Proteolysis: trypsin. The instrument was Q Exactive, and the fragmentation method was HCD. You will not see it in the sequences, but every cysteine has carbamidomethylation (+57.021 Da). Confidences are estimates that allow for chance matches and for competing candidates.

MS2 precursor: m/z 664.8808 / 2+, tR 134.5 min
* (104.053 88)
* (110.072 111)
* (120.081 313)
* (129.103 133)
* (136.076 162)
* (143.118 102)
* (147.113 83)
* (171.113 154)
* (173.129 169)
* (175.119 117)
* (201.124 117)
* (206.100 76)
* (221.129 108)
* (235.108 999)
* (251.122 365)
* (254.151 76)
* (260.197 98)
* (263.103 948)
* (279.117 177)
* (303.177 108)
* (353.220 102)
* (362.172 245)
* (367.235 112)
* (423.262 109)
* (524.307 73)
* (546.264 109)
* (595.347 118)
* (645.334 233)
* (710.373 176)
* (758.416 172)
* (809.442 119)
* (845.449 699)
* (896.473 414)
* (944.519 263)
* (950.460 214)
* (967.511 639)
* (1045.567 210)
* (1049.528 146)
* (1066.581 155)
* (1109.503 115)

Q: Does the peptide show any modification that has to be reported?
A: No, nothing to report.

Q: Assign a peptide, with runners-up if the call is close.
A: LGLTVSLVQDAGR
Conf.: 99%

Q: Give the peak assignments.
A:
143.118,a2
171.113,b2
175.119,y1
303.177,y3
367.235,b4-H2O
546.264,y5
645.334,y6
758.416,y7
845.449,y8
944.519,y9
1045.567,y10

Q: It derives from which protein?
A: Peptidyl-tRNA hydrolase 2, mitochondrial (PTRH2, E1BWS4, Gallus gallus), residues 128 to 140.